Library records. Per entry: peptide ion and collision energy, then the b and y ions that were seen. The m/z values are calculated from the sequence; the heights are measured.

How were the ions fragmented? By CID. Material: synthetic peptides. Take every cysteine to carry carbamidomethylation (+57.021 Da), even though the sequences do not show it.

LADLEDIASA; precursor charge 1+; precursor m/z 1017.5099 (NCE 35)
413.239 | 30 b4
542.282 | 90 b5
605.278 | 20 y6
657.309 | 290 b6
718.362 | 20 y7
770.393 | 799 b7
833.389 | 20 y8
841.430 | 999 b8
928.462 | 579 b9

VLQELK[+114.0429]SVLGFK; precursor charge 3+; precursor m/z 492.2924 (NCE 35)
213.160 | 130 b2
294.181 | 10 y2
325.697 | 10 y6++
341.218 | 40 b3
351.203 | 120 y3
413.245 | 70 b6++
446.766 | 220 y7++
456.761 | 30 b7++
464.287 | 320 y4
470.261 | 60 b4
503.308 | 60 y8++
506.295 | 30 b8++
563.355 | 80 y5
567.830 | 90 y9++
583.345 | 120 b5
631.859 | 999 y10++
650.387 | 250 y6
688.401 | 290 y11++
825.483 | 20 b6

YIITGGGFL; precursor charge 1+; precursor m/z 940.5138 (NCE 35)
390.239 | 10 b3
450.235 | 60 y5
491.286 | 50 b4
548.308 | 50 b5
551.282 | 380 y6
605.329 | 80 b6
662.351 | 170 b7
664.366 | 330 y7
809.419 | 999 b8

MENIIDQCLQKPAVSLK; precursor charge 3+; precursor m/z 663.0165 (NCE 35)
261.090 | 110 b2
375.133 | 120 b3
488.217 | 160 b4
492.316 | 10 y9++
572.331 | 20 y10++
601.301 | 50 b5
614.387 | 40 y6
636.361 | 120 y11++
693.874 | 330 y12++
716.328 | 20 b6
750.416 | 999 y13++
806.958 | 180 y14++
864.426 | 769 b15++
920.968 | 20 b16++
928.501 | 130 y16++

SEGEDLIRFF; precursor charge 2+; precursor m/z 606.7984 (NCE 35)
217.082 | 110 b2
274.103 | 30 b3
313.155 | 400 y2
403.146 | 70 b4
450.725 | 90 b8++
469.256 | 999 y3
470.250 | 190 y7++
498.761 | 50 y8++
518.173 | 100 b5
524.259 | 180 b9++
563.282 | 50 y9++
582.340 | 420 y4
631.257 | 110 b6
695.424 | 150 y5
744.341 | 310 b7
810.451 | 260 y6
900.442 | 629 b8
939.493 | 40 y7
996.515 | 380 y8
1047.510 | 90 b9

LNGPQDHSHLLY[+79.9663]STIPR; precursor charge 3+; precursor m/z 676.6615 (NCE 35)
228.134 | 72 b2
272.172 | 347 y2
285.156 | 29 b3
382.208 | 14 b4
385.256 | 130 y3
408.686 | 29 y6++
465.228 | 159 y7++
486.303 | 130 y4
493.726 | 275 b9++
510.267 | 29 b5
521.770 | 246 y8++
550.268 | 550 b10++
573.336 | 434 y5
590.300 | 130 y9++
606.810 | 449 b11++
625.294 | 87 b6
633.816 | 116 y10++
702.345 | 405 y11++
728.324 | 319 b12++
759.859 | 188 y12++
762.353 | 101 b7
771.840 | 72 b13++
816.365 | 811 y6
822.364 | 43 b14++
849.385 | 43 b8
872.414 | 608 y14++
878.906 | 188 b15++
900.925 | 999 y15++
927.433 | 29 b16++
929.449 | 521 y7
957.947 | 174 y16++
986.444 | 130 b9
1042.533 | 232 y8
1099.528 | 43 b10
1179.592 | 14 y9
1266.624 | 14 y10

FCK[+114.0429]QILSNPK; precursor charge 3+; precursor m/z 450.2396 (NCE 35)
147.113 | 10 y1
244.166 | 380 y2
275.626 | 20 b3++
279.666 | 110 y5++
308.106 | 80 b2
336.208 | 120 y6++
339.655 | 240 b4++
358.208 | 50 y3
396.197 | 619 b5++
400.237 | 20 y7++
445.241 | 20 y4
496.255 | 20 b7++
521.306 | 130 y8++
550.244 | 30 b3
553.277 | 30 b8++
558.325 | 999 y5
601.803 | 40 b9++
671.409 | 300 y6
678.303 | 170 b4
791.387 | 120 b5